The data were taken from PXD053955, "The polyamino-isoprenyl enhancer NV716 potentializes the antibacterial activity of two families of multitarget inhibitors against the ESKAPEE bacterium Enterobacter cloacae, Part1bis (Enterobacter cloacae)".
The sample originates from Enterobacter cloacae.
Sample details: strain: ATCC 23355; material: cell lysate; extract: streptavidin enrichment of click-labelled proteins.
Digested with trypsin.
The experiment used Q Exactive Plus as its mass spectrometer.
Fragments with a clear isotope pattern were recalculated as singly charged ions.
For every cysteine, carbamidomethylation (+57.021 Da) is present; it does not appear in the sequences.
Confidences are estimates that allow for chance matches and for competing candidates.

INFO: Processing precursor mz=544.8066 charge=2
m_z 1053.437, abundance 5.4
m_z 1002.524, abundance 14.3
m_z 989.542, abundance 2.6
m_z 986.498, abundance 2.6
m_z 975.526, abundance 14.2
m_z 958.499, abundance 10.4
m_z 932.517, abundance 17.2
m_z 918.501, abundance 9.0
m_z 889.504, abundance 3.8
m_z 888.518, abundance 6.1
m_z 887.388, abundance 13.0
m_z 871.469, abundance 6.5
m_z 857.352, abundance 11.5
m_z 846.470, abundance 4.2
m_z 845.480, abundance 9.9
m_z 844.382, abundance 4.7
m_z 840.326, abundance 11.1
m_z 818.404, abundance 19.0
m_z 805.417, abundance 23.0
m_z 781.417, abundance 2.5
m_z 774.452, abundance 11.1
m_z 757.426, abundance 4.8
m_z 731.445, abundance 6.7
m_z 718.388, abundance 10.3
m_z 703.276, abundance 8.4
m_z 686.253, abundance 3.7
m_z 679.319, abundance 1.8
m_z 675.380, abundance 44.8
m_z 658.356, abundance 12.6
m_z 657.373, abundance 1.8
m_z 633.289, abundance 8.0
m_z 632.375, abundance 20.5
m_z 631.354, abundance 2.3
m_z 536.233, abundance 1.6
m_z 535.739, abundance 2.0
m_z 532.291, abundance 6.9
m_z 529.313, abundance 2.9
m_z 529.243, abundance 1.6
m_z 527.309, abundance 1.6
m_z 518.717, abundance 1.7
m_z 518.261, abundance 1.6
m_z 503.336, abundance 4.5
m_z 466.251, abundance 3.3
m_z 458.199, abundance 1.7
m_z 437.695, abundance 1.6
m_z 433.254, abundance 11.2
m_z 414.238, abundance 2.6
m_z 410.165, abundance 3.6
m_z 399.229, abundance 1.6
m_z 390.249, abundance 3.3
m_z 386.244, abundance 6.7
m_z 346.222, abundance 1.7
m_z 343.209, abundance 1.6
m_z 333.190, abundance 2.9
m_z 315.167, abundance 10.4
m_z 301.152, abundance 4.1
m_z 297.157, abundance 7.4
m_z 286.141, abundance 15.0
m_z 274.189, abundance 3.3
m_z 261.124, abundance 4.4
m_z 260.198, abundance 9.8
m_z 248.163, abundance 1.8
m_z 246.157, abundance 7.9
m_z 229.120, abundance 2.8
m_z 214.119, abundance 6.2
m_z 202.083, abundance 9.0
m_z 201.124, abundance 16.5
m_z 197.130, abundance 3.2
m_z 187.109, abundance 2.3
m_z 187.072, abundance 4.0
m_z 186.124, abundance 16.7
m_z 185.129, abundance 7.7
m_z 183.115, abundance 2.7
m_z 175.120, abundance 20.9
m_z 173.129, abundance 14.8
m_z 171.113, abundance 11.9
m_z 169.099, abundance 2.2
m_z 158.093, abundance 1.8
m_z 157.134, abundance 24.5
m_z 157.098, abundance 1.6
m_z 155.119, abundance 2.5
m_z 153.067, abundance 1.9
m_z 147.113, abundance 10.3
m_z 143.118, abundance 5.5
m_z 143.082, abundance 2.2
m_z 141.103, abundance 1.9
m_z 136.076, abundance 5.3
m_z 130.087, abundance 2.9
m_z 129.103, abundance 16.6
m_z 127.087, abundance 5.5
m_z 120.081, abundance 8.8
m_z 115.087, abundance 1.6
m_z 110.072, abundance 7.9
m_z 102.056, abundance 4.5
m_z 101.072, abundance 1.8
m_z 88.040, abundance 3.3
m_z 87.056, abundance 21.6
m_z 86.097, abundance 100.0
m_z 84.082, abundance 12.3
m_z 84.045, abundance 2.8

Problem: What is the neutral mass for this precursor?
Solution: Applying (m/z − 1.00728) × 2 yields 1087.599 Da.

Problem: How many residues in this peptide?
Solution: The peptide is 11 residues long.

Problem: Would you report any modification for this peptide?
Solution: Negative.

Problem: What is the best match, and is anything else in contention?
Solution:
  VALSSVAQGTR [99%]

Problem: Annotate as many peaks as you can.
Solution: 175.120 = y1+, 333.190 = y3+, 532.291 = y5+, 631.354 = y6+, 718.388 = y7+, 805.417 = y8+, 918.501 = y9+, 989.542 = y10+, 171.113 = b2+, 158.093 = y1-NH3+, 143.118 = a2+, 84.045 = imm(Q-NH3), 86.097 = imm(L/I), 101.072 = imm(Q)